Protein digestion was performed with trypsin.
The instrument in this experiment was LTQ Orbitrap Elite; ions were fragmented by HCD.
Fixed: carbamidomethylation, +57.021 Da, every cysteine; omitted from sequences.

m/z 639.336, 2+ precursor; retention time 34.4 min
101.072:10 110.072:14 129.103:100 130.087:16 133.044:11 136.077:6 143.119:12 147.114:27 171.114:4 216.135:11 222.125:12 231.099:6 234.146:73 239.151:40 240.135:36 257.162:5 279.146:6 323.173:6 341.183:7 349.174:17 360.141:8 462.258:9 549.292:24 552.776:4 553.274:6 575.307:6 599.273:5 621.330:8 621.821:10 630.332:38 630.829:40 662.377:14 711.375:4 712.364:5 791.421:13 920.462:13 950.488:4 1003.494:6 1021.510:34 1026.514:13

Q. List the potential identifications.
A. QKTEELSLDSK
ID confidence: confident

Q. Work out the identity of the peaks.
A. a1 = 101.072; y1-H2O = 129.103; y1-NH3 = 130.087; y1 = 147.114; y2-H2O = 216.135; int TE = 231.099; y2 = 234.146; b2-H2O = 239.151; b2-NH3 = 240.135; b2 = 257.162; b3-NH3 = 341.183; y3 = 349.174; int TEE = 360.141; y4 = 462.258; y5 = 549.292; y10++ = 575.307; b5-NH3 = 599.273; prec-H2O++ = 630.332; prec-NH3++ = 630.829; y6 = 662.377; b6-H2O = 711.375; y7 = 791.421; y8 = 920.462; y9-H2O = 1003.494; y9 = 1021.510; b9-H2O = 1026.514

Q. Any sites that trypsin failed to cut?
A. Number missed: 1, directly after K2.

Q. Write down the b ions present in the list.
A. b2.

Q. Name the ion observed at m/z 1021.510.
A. Ion y9 is the peak at m/z 1021.510: the last 9 residues (TEELSLDSK), charge 1+.

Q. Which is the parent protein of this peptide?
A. Eukaryotic translation initiation factor 4E (TIF45, Q9P975), residues 7 to 17.